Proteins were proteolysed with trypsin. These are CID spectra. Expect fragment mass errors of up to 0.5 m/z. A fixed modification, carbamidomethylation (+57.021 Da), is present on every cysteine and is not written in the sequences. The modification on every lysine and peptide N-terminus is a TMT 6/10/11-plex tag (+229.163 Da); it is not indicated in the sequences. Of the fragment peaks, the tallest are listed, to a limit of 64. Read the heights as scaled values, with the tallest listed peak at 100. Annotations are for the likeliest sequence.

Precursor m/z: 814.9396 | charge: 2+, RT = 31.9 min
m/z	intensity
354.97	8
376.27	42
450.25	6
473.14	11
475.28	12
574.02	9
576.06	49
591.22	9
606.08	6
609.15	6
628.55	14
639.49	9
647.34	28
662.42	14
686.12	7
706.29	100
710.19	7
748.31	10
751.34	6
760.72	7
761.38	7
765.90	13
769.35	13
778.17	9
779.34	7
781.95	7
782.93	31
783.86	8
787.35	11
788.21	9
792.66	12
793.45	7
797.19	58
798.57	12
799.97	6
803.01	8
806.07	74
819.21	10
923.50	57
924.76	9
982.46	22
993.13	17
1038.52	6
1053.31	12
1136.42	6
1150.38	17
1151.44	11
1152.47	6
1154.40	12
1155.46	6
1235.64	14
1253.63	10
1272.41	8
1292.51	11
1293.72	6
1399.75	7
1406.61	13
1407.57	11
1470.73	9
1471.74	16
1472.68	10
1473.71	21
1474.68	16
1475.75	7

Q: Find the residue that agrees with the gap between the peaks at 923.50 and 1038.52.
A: The spacing comes out at 115.02. That corresponds to aspartate (D), residue mass 115.03.

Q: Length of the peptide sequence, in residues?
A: The peptide is 10 residues long.

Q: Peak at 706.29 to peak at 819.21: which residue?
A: The step is 112.92; leucine or isoleucine (L/I) has residue mass 113.08 and matches it.

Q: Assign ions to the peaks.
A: {"376.27": "y1", "475.28": "y2", "574.02": "b3-NH3", "576.06": "y3", "591.22": "b3", "647.34": "y4", "706.29": "b4", "806.07": "parent-H2O^2", "819.21": "b5", "923.50": "y6", "982.46": "b6", "1038.52": "y7", "1053.31": "b7", "1136.42": "b8-H2O", "1154.40": "b8", "1155.46": "b8+i", "1235.64": "b9-H2O", "1253.63": "b9"}

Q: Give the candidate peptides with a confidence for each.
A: SCNDLYATVK (very high)

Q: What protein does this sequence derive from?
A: Phosphoprotein associated with glycosphingolipid-enriched microdomains 1 (PAG1, Q9NWQ8), residues 354 to 363.

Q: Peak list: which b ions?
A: b3, b4, b5, b6, b7, b8 and b9.